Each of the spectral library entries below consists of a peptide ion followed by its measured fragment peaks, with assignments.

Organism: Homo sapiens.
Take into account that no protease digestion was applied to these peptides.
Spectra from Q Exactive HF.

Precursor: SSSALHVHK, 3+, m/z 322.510
70.066 : 284
72.082 : 223 [imm. V]
74.061 : 130 [y1^2]
83.697 : 56
83.703 : 148
83.710 : 101
84.045 : 183
84.081 : 656 [imm. K-NH3]
86.097 : 633 [imm. L/I]
93.167 : 52
102.056 : 372
110.072 : 451 [imm. H]
129.055 : 151
129.066 : 279
129.103 : 735 [y1-H2O]
130.087 : 191 [y1-NH3]
130.774 : 92
130.786 : 288
130.800 : 165
136.076 : 167
147.077 : 557 [a2]
147.113 : 217 [y1]
157.061 : 130 [b2-H2O]
159.077 : 134
175.072 : 211 [b2]
175.119 : 198
192.993 : 56
206.058 : 48
207.032 : 392
211.003 : 163
228.098 : 149
237.135 : 174
245.082 : 44
253.065 : 53
261.154 : 275
266.162 : 279 [y2-H2O]
278.082 : 148
284.172 : 394 [y2]
295.113 : 106
299.075 : 47
305.080 : 52
305.098 : 285
305.114 : 53
308.191 : 92
316.509 : 46 [prec-H2O^3]
317.195 : 54 [y5^2]
341.118 : 106
356.184 : 65
383.240 : 105 [y3]
387.226 : 135 [y7-H2O^2]
409.219 : 45 [internal SALH]
439.747 : 51 [y8^2]
446.299 : 45
502.288 : 293 [y4-H2O]
508.289 : 72
520.298 : 285 [y4]
523.145 : 63
599.158 : 139
633.386 : 66 [y5]
645.205 : 1000
645.242 : 157
704.424 : 77 [y6]
791.452 : 305 [y7]
995.649 : 47
Chance of being right: 99%

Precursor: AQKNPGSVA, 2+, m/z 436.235
70.066 : 280 [imm. P]
72.082 : 1000 [imm. V]
74.572 : 24
83.665 : 33
83.671 : 119
83.679 : 104
84.081 : 139 [imm. K-NH3]
87.045 : 32
89.072 : 264
90.056 : 123 [y1]
93.151 : 33
105.160 : 25
129.102 : 152
129.584 : 24
130.132 : 25
130.725 : 65
130.731 : 27
130.736 : 188
130.742 : 114
130.750 : 117
133.902 : 29
141.014 : 23
157.109 : 141
159.113 : 34 [internal SV-CO]
166.087 : 25
182.579 : 24
183.077 : 175 [b2-NH3]
187.108 : 32 [internal SV]
189.124 : 161 [y2]
200.104 : 249 [b2]
209.363 : 47
211.156 : 61
224.103 : 35 [internal PGS-H2O]
228.182 : 32
234.214 : 27
242.114 : 34 [internal PGS]
255.506 : 29
256.177 : 115
274.187 : 123
323.172 : 33
324.659 : 35
328.198 : 42 [b3]
333.171 : 51
336.203 : 36
341.182 : 54 [internal PGSV]
351.189 : 40
358.075 : 42
360.198 : 41
368.710 : 49
369.203 : 59
374.191 : 35
391.713 : 41 [b8^2]
420.225 : 323
423.233 : 130
430.229 : 266 [y5]
432.438 : 36
442.242 : 140 [b4]
466.241 : 61
484.250 : 65
500.990 : 41
522.946 : 61
665.337 : 91 [b7-H2O]
672.370 : 186 [y7]
683.351 : 267 [b7]
Chance of being right: 99%

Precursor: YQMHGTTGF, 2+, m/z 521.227
74.061 : 93 [imm. T]
83.666 : 87
83.675 : 183
84.045 : 78 [imm. Q-NH3]
84.082 : 27
86.097 : 305
101.072 : 74 [imm. Q]
104.054 : 35 [imm. M]
110.072 : 167 [imm. H]
118.087 : 35
119.653 : 31
120.081 : 831 [imm. F]
129.103 : 29
130.699 : 26
130.713 : 27
130.727 : 101
130.735 : 178
130.751 : 129
136.076 : 1000 [imm. Y]
147.045 : 47
159.077 : 77 [internal GT]
161.093 : 45
165.056 : 38
166.087 : 799 [y1]
177.103 : 236
181.098 : 217
182.082 : 85
187.109 : 26
193.099 : 27
199.181 : 146
219.135 : 49
223.109 : 453 [y2]
229.119 : 34
269.108 : 91 [internal MH]
279.121 : 45
292.130 : 133 [b2]
305.096 : 28
326.129 : 28 [internal MHG]
384.467 : 30
397.167 : 34 [internal QMH]
409.167 : 30
414.752 : 57
440.710 : 31
513.233 : 39
522.958 : 44
560.228 : 41 [b4]
602.956 : 35
603.234 : 33
619.283 : 48 [y6]
699.345 : 36
700.285 : 37 [b6-H2O]
710.395 : 51
718.300 : 56 [b6]
750.321 : 102 [y7]
755.851 : 35
784.332 : 45
795.322 : 51
801.335 : 141 [b7-H2O]
816.423 : 265
843.354 : 46
858.359 : 115 [b8-H2O]
861.364 : 40 [y8-NH3]
876.366 : 112 [b8]
1009.354 : 40
Chance of being right: 99%